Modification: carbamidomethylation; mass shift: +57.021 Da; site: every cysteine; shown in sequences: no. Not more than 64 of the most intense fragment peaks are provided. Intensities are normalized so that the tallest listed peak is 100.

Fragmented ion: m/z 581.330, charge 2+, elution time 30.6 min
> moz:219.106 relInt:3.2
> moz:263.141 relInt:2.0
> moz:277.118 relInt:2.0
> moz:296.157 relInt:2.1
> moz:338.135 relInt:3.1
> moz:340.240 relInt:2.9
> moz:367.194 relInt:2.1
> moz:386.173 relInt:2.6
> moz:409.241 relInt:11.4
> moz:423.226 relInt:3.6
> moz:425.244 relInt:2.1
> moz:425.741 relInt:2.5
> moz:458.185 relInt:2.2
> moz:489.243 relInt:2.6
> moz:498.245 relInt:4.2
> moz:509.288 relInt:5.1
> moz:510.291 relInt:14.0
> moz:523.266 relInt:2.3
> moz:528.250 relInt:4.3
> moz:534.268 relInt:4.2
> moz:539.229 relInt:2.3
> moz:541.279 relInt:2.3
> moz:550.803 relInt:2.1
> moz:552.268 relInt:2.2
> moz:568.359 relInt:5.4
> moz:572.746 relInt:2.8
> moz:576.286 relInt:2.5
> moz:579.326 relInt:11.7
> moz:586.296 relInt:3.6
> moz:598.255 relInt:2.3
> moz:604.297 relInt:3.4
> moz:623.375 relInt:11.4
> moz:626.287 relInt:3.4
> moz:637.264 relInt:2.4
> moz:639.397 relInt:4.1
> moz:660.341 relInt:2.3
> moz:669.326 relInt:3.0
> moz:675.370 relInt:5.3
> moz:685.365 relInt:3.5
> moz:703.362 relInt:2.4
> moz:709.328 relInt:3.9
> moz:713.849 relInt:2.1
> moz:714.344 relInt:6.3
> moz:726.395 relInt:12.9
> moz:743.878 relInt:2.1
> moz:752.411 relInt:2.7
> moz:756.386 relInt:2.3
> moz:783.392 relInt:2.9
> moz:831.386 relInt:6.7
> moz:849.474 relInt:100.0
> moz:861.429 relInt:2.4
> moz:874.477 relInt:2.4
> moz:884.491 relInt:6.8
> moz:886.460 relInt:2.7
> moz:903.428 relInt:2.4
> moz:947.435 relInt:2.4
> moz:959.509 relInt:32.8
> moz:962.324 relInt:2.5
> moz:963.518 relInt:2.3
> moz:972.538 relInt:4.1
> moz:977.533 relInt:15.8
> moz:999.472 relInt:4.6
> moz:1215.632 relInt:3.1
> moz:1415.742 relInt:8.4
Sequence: ALQPEITYVK
Probability correct: 99%
Other candidates: -
Modified residues: none | Monoisotopic mass: 1160.6441 Da | Share of listed intensity explained: 51% | Cleavages seen: 6 of 9 | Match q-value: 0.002 | Measured neutral mass: 1160.645 Da
Matched peaks:
849.474	y7
959.509	y8-H2O
977.533	y8
510.291	y4
623.375	y5
409.241	y3
604.297	internal PEITY
752.411	y6
703.362	internal PEITYV
296.157	b3-NH3
425.244	y7++
263.141	internal YV

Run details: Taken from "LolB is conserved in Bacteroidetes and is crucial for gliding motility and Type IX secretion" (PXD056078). The sample analysed here came from Flavobacterium johnsoniae. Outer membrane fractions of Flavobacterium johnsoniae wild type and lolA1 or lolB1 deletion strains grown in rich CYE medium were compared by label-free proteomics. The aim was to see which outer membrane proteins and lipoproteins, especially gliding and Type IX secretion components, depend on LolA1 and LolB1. Cleaved with trypsin. The data come from timsTOF Pro.